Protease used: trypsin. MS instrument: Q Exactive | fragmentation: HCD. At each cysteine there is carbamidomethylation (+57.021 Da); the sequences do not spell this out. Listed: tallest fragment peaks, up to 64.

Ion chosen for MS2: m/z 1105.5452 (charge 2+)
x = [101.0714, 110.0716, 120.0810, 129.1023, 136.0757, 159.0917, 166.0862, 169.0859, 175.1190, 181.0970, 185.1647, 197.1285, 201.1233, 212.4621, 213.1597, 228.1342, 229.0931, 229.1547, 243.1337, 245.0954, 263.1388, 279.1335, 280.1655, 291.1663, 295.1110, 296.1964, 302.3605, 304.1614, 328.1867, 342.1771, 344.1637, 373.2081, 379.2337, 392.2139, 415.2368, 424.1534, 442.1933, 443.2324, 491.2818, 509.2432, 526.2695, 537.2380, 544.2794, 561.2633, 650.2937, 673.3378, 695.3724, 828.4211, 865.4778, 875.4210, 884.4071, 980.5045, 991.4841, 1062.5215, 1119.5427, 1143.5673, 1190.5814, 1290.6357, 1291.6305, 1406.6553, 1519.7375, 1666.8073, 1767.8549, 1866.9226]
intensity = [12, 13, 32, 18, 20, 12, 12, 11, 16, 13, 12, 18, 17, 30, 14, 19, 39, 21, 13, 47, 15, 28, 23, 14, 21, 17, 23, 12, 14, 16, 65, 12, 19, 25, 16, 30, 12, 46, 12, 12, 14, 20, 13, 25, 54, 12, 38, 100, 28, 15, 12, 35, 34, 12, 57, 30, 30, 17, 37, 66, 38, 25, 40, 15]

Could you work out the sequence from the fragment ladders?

Precursor (2+) at m/z 1105.5452: neutral mass 2209.076 Da.

From a start of water plus a proton (19.018), the y ions read from the C-terminal end:
y1 175.1190: +156.1012 = R
y2 304.1614: +129.0424 = E
y(n) 561.2633: +257.1019 = a gap that may be A + W, or C(+57.02) + P, or E + Q (this step gives no order)
y(n) 828.4211: +267.1578 = residues left unassigned
y(n) 991.4841: +163.0630 = Y
y(n) 1062.5215: +71.0374 = A
y(n) 1119.5427: +57.0212 = G
y(n) 1190.5814: +71.0387 = A
y(n) 1291.6305: +101.0491 = T
y(n) 1406.6553: +115.0248 = D
y(n) 1519.7375: +113.0822 = L/I
y(n) 1666.8073: +147.0698 = F
y(n) 1767.8549: +101.0476 = T
y(n) 1866.9226: +99.0677 = V
What is left from the last y ion to MH+: 343.16 = residues left unassigned

b ions: N-terminus first, starting mass one proton (1.007):
b2 245.0954: +244.0881 = a gap that may be D + E, or M(+15.99) + P (this step gives no order)
b3 344.1637: +99.0683 = V
b4 443.2324: +99.0687 = V
b5 544.2794: +101.0470 = T

Combined: [244.0881]VVTFLDTAGAY[267.1578][257.1019]ER. These steps give only the mass of each gap. Read L as L or I.

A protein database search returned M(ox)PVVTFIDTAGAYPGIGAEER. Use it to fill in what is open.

244.0881: M(ox)P, 244.088 by calculation
267.1578: PGI, 267.158 by calculation
257.1019: GAE, 257.101 by calculation
Its calculated mass is 2209.073 Da, and the precursor gives 2209.076.

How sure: confident, 99%
Peak labels: F immonium = 120.0810; Y immonium = 136.0757; y1+ = 175.1190; b2-CH4SO+ = 181.0970; int PV = 197.1285; int VT = 201.1233; int GIG = 228.1342; b2+ = 245.0954; b3-CH4SO+ = 280.1655; int PVV = 296.1964; y2+ = 304.1614; b3+ = 344.1637; b4-CH4SO+ = 379.2337; a4+ = 415.2368; b4+ = 443.2324; b5-H2O+ = 526.2695; b5+ = 544.2794; y5+ = 561.2633; b6-H2O+ = 673.3378; y8+ = 828.4211; y17-H2O++ = 875.4210; y9+ = 991.4841; y10+ = 1062.5215; y11+ = 1119.5427; y12+ = 1190.5814; y13+ = 1291.6305; y14+ = 1406.6553; y15+ = 1519.7375; y16+ = 1666.8073; y17+ = 1767.8549; y18+ = 1866.9226